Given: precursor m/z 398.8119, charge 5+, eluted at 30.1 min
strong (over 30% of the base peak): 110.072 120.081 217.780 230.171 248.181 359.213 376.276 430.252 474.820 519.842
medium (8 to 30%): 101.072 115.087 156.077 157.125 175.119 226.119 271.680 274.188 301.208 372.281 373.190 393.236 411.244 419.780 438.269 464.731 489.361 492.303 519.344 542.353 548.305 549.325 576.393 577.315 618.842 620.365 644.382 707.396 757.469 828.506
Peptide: [TMT6plex]-EAFPQFLADGHHHVR
Match confidence: 99%
PTMs: a TMT 6/10/11-plex tag on the N-terminus | Theoretical neutral mass: 1989.0172 Da | Precursor error: +3.0 ppm | Bond coverage: 8 of 14 | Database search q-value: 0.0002 | From protein: Serine-protein kinase ATM (Atm, A0ABK0LQX5) | Position in protein: 1079-1093 | Taxon: Rattus norvegicus | Observed mass: 1989.023 Da | Order not shown by the fragments: P4-L7, A8-H11
Fragment matches:
* 120.081 = imm(F)
* 230.171 = whole tag
* 430.252 = b2
* 359.213 = b1
* 110.072 = imm(H)
* 577.315 = b3
* 393.236 = y3-18
* 175.119 = y1
* 548.305 = y4
* 411.244 = y3
* 101.072 = imm(Q)
* 464.731 = y8(2+)
* 549.325 = a3
* 274.188 = y2
* 373.190 = internal-FPQ

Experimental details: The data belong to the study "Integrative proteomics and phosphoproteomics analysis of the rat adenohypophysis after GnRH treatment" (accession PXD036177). The material is from Rattus norvegicus. Recorded for this sample: material: adenohypophysis; multiplexed conditions: negative control and GnRH (gonadorelin) treated. Proteins were subjected to digestion with trypsin. Acquisition details: instrument Q Exactive HF, fragmentation HCD.